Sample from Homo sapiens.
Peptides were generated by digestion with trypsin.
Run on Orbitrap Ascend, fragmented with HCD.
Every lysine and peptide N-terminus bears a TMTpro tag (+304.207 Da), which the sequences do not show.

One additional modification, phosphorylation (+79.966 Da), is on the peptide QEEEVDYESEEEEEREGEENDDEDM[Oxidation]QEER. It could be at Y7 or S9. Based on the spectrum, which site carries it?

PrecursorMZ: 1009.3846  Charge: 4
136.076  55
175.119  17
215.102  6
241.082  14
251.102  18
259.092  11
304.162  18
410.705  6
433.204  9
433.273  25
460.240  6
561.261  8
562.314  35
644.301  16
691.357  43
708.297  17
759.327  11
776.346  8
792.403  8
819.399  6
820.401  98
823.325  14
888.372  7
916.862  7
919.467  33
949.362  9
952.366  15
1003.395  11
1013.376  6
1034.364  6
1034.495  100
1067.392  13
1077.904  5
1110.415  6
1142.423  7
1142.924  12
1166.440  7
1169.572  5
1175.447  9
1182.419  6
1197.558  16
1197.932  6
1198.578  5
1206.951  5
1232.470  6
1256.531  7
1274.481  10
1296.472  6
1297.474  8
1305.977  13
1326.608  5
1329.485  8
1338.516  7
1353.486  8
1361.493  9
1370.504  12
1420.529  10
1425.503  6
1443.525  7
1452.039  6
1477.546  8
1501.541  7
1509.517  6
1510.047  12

Looking at b7 at 1197.558 and b8 at 1326.608, the match is with S9, not with Y7. Assigned site S9: QEEEVDYES[Phospho]EEEEEREGEENDDEDM[Oxidation]QEER.

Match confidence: 99%
Identified fragments: 136.076 = imm Y | 175.119 = y1 | 215.102 = internal-VD | 241.082 = internal-EE-H2O | 259.092 = internal-EE | 304.162 = y2 | 433.204 = y3 | 433.273 = b1 | 561.261 = y4 | 562.314 = b2 | 644.301 = y5-CH4SO | 691.357 = b3 | 708.297 = y5 | 759.327 = y6-CH4SO | 792.403 = a4 | 820.401 = b4 | 823.325 = y6 | 888.372 = y7-CH4SO | 919.467 = b5 | 952.366 = y7 | 1003.395 = y8-CH4SO | 1013.376 = y16++ | 1034.495 = b6 | 1067.392 = y8 | 1077.904 = y17++ | 1142.423 = y18++ | 1142.924 = y18++ iso1 | 1182.419 = y9 | 1197.558 = b7 | 1197.932 = y19-H2O++ | 1206.951 = y19++ | 1232.470 = b17-NH3++ | 1256.531 = b18-H3PO4++ | 1296.472 = y10 | 1297.474 = y10 iso1 | 1305.977 = y21-H3PO4++ | 1326.608 = b8 | 1370.504 = y22-H3PO4++ | 1425.503 = y11 | 1452.039 = y23-H3PO4++